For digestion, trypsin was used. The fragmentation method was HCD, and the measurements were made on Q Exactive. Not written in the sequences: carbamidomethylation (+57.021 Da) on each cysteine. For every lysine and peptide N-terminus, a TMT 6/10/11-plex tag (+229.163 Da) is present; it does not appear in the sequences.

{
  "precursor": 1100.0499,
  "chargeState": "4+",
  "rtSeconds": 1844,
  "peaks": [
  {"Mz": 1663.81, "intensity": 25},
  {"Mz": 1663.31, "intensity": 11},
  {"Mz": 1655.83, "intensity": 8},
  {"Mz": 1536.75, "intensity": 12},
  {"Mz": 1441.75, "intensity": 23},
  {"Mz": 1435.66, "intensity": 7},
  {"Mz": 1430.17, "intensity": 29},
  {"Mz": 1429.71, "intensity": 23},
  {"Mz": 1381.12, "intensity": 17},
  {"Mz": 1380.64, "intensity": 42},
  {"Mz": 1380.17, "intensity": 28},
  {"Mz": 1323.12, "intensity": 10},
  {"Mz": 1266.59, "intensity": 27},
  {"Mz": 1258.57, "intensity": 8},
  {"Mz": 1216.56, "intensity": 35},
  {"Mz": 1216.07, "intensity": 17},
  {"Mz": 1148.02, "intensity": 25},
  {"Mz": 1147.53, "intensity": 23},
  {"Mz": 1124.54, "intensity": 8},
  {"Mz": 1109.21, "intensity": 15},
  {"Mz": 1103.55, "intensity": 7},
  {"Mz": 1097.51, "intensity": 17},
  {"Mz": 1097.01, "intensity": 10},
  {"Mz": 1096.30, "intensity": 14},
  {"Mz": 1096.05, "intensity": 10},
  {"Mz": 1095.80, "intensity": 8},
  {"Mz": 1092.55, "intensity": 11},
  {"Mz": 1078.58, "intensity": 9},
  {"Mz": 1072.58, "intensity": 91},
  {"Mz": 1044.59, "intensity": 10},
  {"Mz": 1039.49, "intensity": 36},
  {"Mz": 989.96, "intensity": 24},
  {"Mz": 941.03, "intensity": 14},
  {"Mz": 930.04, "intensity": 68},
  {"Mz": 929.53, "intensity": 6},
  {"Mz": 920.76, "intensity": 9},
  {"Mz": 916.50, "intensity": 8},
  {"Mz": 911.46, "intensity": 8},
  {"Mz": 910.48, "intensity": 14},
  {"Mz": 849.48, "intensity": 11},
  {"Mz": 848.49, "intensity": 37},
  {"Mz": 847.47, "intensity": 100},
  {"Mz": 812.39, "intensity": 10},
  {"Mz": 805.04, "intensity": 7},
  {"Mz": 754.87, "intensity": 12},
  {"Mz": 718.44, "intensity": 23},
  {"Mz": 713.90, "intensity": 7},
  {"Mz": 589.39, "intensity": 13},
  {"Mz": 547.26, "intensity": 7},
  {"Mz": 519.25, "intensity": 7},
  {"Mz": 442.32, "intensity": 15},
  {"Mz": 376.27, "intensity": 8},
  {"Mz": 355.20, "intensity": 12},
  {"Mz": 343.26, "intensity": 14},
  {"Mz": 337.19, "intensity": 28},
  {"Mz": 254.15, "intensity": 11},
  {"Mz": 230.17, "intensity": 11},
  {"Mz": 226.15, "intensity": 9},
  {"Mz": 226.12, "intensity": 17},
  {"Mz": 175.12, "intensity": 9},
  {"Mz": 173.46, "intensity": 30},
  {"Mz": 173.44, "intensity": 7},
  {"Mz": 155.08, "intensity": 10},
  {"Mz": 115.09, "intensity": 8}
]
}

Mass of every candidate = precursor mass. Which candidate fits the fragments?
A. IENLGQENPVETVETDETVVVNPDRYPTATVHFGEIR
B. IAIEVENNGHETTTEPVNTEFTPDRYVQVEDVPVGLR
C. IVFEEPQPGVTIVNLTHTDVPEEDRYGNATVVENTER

IVFEEPQPGVTIVNLTHTDVPEEDRYGNATVVENTER, labeled C.

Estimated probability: 90%
Peak identities:
* 175.12 = y1
* 519.25 = y4
* 754.87 = y13^2
* 812.39 = y14^2
* 989.96 = y17^2
* 1039.49 = y18^2
* 1097.01 = y19^2
* 1147.53 = y20^2
* 1216.07 = y21^2
* 1266.59 = y22^2
* 1323.12 = y23^2
* 1380.17 = y24^2
* 1429.71 = y25^2
* 1536.75 = y27^2
* 1663.31 = y30^2
* 1109.21 = y30^3
* 343.26 = b1
* 442.32 = b2
* 589.39 = b3
* 718.44 = b4
* 847.47 = b5
* 1072.58 = b7
* 1044.59 = a7
* 1095.80 = prec-NH3^4
* 155.08 = internal PG
* 226.12 = internal PQ
* 254.15 = internal PGV
* 355.20 = internal PGVT
* 230.17 = tag ion
* 1096.05 = prec-NH3^4 M+1
* 1096.30 = prec-NH3^4 M+2
* 1097.51 = y19^2 M+1
* 1663.81 = y30^2 M+1